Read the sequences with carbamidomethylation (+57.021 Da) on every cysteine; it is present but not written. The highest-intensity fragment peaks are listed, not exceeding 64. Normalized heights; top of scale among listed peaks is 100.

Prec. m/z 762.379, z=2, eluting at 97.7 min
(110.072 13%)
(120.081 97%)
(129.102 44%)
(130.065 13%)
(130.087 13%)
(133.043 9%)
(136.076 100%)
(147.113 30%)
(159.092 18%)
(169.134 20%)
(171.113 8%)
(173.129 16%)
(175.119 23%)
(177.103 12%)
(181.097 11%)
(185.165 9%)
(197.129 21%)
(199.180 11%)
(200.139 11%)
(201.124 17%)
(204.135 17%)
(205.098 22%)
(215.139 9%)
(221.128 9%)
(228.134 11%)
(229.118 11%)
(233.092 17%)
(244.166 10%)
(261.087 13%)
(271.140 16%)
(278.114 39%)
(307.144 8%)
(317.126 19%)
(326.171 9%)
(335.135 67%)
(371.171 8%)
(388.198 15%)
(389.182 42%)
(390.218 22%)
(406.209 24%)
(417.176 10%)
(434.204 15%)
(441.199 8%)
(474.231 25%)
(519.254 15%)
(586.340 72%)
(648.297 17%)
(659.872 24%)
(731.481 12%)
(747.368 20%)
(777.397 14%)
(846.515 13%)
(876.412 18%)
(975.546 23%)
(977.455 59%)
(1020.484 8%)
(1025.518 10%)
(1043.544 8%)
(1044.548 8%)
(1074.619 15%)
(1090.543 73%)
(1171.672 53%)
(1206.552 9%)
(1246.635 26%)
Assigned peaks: y1 +K (147.11); y2 +G (204.14); y3 +W (390.22); y4 +E (519.25); y5 +E (648.30); y6 +V (747.37); y7 +E (876.41); y8 +T (977.46); y9 +I (1090.54); y11 +GV (1246.64); b2 +YN (278.11); b3 +G (335.14); b4 +V (434.20); y1-H2O (129.10); y1-NH3 (130.09); b2-NH3 (261.09); b3-H2O (317.13); b4-NH3 (417.18); a3 (307.14); a4 (406.21); internal-IT-H2O (197.13); internal-EV-CO (201.12); internal-IT (215.14); internal-EV (229.12); internal-NGV (271.14); Y immonium (136.08); W immonium (159.09)
Candidate: YNGVITEVEEWGK
Confidence in the match: high, 90%
Elemental formula: C69H102N16O23
Bond coverage: 11 of 12
Observed mass: 1522.743 Da
Order not shown by the fragments: Y1-N2

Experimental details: Protein digestion was performed with trypsin.